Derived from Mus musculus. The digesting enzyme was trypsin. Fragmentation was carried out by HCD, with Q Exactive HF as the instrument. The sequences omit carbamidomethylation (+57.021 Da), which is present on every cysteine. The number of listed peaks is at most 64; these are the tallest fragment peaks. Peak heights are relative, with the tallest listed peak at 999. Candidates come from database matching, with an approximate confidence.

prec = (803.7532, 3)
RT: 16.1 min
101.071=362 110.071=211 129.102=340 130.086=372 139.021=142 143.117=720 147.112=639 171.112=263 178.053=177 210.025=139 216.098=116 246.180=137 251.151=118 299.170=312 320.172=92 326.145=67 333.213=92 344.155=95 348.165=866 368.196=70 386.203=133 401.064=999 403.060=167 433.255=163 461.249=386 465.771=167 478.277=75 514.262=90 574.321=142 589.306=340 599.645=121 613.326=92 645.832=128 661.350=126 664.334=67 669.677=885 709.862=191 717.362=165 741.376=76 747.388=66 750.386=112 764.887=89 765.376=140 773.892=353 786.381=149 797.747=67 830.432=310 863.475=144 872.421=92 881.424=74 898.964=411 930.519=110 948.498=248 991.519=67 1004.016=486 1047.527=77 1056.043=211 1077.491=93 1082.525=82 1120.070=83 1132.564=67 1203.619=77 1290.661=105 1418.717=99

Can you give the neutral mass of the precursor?
2408.238 Da, i.e. (m/z − 1.00728) × 3.

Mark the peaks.
147.112 (y1 +K); 246.180 (y2 +V); 333.213 (y3 +S); 574.321 (y6 +PGS); 661.350 (y7 +S); 465.771 (y9++ +LR); 1203.619 (y12 +GSE); 1290.661 (y13 +S); 645.832 (y13++); 1418.717 (y14 +Q); 709.862 (y14++); 773.892 (y15++ +Q); 830.432 (y16++ +L); 898.964 (y17++ +H); 948.498 (y18++ +V); 1056.043 (y20++ +SQ); 1120.070 (y21++ +Q); 171.112 (b2 +GI); 299.170 (b3 +Q); 386.203 (b4 +S); 514.262 (b5 +Q); 613.326 (b6 +V); 750.386 (b7 +H); 863.475 (b8 +L); 991.519 (b9 +Q); 1082.525 (b21++); 129.102 (y1-H2O); 130.086 (y1-NH3); 764.887 (y15-H2O++); 765.376 (y15-NH3++); 1004.016 (y19-NH3++); 1047.527 (y20-NH3++); 368.196 (b4-H2O); 143.117 (a2); 797.747 (precursor-H2O+++); 216.098 (int(QS)); 251.151 (int(HL)); 326.145 (int(QSQ-H2O)); 344.155 (int(QSQ)); 478.277 (int(QVHL)); 101.071 (imm. Q); 110.071 (imm. H)

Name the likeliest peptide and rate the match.
GIQSQVHLQQSGSELRSPGSSVK, confident

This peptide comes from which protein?
Immunoglobulin heavy variable V15-2 (Ighv15-2, A0A0A6YX72), residues 16 to 38.

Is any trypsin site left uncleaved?
Yes, 1; the enzyme did not cut after R16.